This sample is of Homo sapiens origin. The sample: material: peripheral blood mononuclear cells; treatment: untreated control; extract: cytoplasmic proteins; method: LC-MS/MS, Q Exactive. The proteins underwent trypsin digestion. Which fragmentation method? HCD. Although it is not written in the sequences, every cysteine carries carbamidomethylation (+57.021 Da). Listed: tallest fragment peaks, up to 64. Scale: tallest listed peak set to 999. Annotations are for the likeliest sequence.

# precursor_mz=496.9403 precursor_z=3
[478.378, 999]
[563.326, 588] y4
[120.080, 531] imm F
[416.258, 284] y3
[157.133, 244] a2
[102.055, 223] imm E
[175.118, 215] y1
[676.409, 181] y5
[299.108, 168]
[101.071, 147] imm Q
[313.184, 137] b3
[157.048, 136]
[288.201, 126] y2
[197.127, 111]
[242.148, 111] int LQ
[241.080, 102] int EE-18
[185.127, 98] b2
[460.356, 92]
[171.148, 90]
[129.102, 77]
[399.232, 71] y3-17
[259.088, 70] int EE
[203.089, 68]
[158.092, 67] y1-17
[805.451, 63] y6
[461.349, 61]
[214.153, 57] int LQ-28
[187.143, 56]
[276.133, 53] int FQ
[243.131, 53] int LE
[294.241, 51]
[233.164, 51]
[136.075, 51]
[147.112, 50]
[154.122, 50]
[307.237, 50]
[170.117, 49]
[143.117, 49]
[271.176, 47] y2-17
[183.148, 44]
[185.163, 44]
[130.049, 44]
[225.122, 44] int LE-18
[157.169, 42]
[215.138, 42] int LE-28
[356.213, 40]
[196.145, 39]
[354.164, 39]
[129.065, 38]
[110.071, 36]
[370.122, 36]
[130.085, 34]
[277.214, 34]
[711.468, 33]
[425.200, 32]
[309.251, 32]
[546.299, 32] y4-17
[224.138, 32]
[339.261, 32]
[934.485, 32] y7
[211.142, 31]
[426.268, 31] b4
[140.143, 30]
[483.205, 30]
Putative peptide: ALQLEEELFQLR
Estimated confidence: almost certain, 99%
Competing matches: none
Modifications: none
Chemical formula: C67H109N17O21
Intensity explained: 55%
Organism: Homo sapiens
Residues whose order the peaks leave open: A1-L2